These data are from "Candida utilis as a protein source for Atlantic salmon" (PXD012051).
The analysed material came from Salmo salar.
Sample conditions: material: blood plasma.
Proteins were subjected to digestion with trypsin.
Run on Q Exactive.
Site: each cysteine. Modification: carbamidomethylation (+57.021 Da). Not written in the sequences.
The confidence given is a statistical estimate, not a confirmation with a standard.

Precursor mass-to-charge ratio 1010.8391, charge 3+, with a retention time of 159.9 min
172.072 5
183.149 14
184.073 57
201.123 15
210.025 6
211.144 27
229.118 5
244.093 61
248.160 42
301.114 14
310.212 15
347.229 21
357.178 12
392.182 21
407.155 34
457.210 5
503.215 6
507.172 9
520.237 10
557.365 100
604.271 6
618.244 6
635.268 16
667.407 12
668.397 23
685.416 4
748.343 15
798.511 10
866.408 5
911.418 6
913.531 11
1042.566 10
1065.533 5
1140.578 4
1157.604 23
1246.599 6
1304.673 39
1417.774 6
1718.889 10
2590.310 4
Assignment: DQYLDIYVFGVGNEIFDEDIQPLVTK [confident, 99%]
PTMs: none | Chemical formula: C140H208N30O45 | Share of listed intensity explained: 85% | Backbone bonds with an ion: 16 of 25 | Protein: C3/C5 convertase (LOC106602980, A0A1S3RH23) | Position in protein: 412-437 | Neutral mass: 3029.495 Da | Stretches of unproven order: D1-Q2, V8-E14, P22-L23, T25-K26
Matched peaks:
y5: 557.365
b2: 244.093
y2: 248.160
y11: 1304.673
b3: 407.155
int PL: 211.144
y6-NH3: 668.397
y10: 1157.604
y3: 347.229
int YLD: 392.182
b5: 635.268
b6: 748.343
int PLV: 310.212
int VT: 201.123
int GNE: 301.114
int PL-CO: 183.149
y6-H2O: 667.407
int NEI: 357.178
y8: 913.531
y9: 1042.566
y7: 798.511
b4: 520.237
int FDED: 507.172
b4-NH3: 503.215
y12: 1417.774
b5-NH3: 618.244
b7: 911.418
int LD: 229.118
int GN: 172.072
y6: 685.416
y10-NH3: 1140.578